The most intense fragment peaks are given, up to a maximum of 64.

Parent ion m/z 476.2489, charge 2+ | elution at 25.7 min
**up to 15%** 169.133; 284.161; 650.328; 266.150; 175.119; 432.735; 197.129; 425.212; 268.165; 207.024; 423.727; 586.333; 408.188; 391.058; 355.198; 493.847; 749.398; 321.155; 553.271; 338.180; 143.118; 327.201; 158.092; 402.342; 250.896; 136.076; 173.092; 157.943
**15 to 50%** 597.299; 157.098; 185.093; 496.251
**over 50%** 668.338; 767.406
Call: SPVATASYR [99%]
PTMs: none
Molecular formula: C41H66N12O14
Precursor error: +1.2 ppm
Explained intensity: 94%
Bond coverage: 8 of 8
Taxon: Homo sapiens
Neutral mass: 950.483 Da
Residues the ladder does not order: none
What each peak is:
* 175.119 = y1 +R
* 338.180 = y2 +Y
* 425.212 = y3 +S
* 496.251 = y4 +A
* 597.299 = y5 +T
* 668.338 = y6 +A
* 767.406 = y7 +V
* 432.735 = y8^2+ +P
* 185.093 = b2 +SP
* 284.161 = b3 +V
* 355.198 = b4 +A
* 158.092 = y1-NH3
* 321.155 = y2-NH3
* 408.188 = y3-NH3
* 650.328 = y6-H2O
* 749.398 = y7-H2O
* 423.727 = y8-H2O^2+
* 266.150 = b3-H2O
* 157.098 = a2
* 327.201 = a4
* 169.133 = int(PV-CO)
* 173.092 = int(AT)
* 197.129 = int(PV)
* 268.165 = int(PVA)
* 136.076 = immonium Y

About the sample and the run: This sample is of Homo sapiens origin. Fragmentation was carried out by HCD.